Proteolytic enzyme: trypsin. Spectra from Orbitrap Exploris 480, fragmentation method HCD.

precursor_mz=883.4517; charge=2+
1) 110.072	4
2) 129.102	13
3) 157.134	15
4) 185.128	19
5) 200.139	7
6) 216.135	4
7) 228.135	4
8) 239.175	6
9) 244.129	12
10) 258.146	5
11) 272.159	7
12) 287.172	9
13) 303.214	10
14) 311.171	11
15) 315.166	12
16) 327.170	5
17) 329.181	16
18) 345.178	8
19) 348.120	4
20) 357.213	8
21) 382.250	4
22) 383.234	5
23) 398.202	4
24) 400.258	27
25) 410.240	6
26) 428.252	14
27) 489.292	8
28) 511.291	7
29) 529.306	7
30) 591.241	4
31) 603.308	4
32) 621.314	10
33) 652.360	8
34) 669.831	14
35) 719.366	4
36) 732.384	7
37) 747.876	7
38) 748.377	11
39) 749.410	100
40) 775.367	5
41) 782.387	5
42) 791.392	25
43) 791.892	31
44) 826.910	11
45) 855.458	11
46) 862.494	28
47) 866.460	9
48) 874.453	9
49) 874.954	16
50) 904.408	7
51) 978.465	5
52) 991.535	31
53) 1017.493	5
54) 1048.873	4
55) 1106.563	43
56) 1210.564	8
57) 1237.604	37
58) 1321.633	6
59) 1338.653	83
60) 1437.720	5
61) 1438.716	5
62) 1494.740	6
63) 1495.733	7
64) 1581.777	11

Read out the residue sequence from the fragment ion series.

Precursor m/z = 883.4517, charge = 2+, neutral mass = 1764.889 Da.

For the y series, read from the C-terminus and start from water plus a proton (19.018):
y2 303.214: +284.196 = a gap consistent with K + R
y3 489.292: +186.078 = W
y4 652.360: +163.068 = Y
y5 749.410: +97.050 = P
y6 862.494: +113.084 = L/I
y7 991.535: +129.041 = E
y8 1106.563: +115.028 = D
y9 1237.604: +131.041 = M
y10 1338.653: +101.049 = T
y11 1437.720: +99.067 = V
y12 1494.740: +57.020 = G
y13 1581.777: +87.037 = S
From: last y ion; to: whole peptide (MH+); difference: 184.12 = a gap consistent with A + L/I

The b series is read from the N-terminus and starts from a proton (1.007):
b2 185.128: +184.121 = a gap consistent with A + L/I
b3 272.159: +87.031 = S
b4 329.181: +57.022 = G
b5 428.252: +99.071 = V
b ion 775.367: +347.115 = a gap that this step does not resolve
b ion 904.408: +129.041 = E
b ion 1017.493: +113.085 = L/I

Putting the steps together: {184.121}SGVTMDELPYW{284.196}. This is not a full sequence. Leu and Ile weigh the same, so both are written L.

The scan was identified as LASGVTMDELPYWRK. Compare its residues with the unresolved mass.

The gap of 184.121 is LA, calculated 184.121.
The gap of 284.196 is RK, calculated 284.196.
Its calculated mass is 1764.887 Da, and the precursor gives 1764.889.

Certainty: 0.99
Annotation: 129.102 is y1-H2O, 157.134 is a2, 185.128 is b2, 244.129 is int SGV, 258.146 is int GVT, 272.159 is b3, 303.214 is y2, 311.171 is b4-H2O, 315.166 is int ASGV, 329.181 is b4, 345.178 is int SGVT, 348.120 is int TMD, 400.258 is a5, 410.240 is b5-H2O, 428.252 is b5, 489.292 is y3, 511.291 is b6-H2O, 603.308 is int PYWR, 652.360 is y4, 669.831 is y10^2, 719.366 is y11^2, 732.384 is y5-NH3, 747.876 is y12^2, 748.377 is y12^2+i, 749.410 is y5, 775.367 is b8, 782.387 is y13-H2O^2, 791.392 is y13^2, 791.892 is y13^2+i, 826.910 is y14^2, 862.494 is y6, 874.453 is precursor-H2O^2, 874.954 is precursor-H2O^2+i, 904.408 is b9, 991.535 is y7, 1017.493 is b10, 1106.563 is y8, 1237.604 is y9, 1321.633 is y10-NH3, 1338.653 is y10, 1437.720 is y11, 1438.716 is y11+i, 1494.740 is y12, 1495.733 is y12+i, 1581.777 is y13